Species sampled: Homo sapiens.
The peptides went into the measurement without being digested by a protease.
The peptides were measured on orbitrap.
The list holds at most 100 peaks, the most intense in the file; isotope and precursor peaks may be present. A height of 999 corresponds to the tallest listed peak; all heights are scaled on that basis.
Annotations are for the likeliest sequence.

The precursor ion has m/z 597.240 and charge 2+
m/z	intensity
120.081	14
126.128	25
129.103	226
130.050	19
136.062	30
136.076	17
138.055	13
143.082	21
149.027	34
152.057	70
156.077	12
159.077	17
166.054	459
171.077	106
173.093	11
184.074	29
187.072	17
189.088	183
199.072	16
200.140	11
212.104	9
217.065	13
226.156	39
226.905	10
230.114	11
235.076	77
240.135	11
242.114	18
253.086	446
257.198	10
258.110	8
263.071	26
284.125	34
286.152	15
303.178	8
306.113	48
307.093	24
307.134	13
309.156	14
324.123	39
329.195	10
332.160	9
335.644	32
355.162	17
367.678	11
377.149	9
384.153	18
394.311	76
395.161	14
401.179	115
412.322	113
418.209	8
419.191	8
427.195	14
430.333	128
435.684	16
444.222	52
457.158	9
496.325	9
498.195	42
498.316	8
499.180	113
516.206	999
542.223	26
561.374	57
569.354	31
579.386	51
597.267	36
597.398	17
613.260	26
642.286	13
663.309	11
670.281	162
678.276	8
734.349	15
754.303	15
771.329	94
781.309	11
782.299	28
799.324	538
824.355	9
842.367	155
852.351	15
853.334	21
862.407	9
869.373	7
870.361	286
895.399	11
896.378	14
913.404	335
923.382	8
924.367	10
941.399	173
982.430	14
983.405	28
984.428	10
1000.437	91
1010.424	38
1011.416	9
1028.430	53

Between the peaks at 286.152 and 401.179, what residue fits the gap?
A residue mass of 115.027, that of aspartate (D), matches the observed gap of 115.027.

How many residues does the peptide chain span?
The peptide has 11 residues.

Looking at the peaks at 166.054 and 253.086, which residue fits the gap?
That is a gap of 87.032, so it matches serine (S) (residue mass 87.032).

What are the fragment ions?
166.054 → y1 +M(ox)
253.086 → y2 +S
324.123 → y3 +A
395.161 → y4 +A
678.276 → y7 +PGE
286.152 → b2 +RE
401.179 → b3 +D
516.206 → b4 +D
613.260 → b5 +P
307.134 → b5^2
670.281 → b6 +G
335.644 → b6^2
799.324 → b7 +E
870.361 → b8 +A
435.684 → b8^2
941.399 → b9 +A
1028.430 → b10 +S
189.088 → y2-CH4SO
235.076 → y2-H2O
306.113 → y3-H2O
377.149 → y4-H2O
384.153 → b3-NH3
498.195 → b4-H2O
499.180 → b4-NH3
781.309 → b7-H2O
782.299 → b7-NH3
852.351 → b8-H2O
853.334 → b8-NH3
923.382 → b9-H2O
924.367 → b9-NH3
1010.424 → b10-H2O
642.286 → a6
771.329 → a7
842.367 → a8
913.404 → a9
1000.437 → a10
143.082 → AA internal
159.077 → AS internal
187.072 → GE internal
212.104 → AAS-H2O internal
230.114 → AAS internal
258.110 → GEA internal
284.125 → PGE internal
355.162 → PGEA internal
457.158 → EDDP internal

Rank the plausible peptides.
* REDDPGEAASM(ox) - 0.99

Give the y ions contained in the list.
y1, y2, y3, y4 and y7.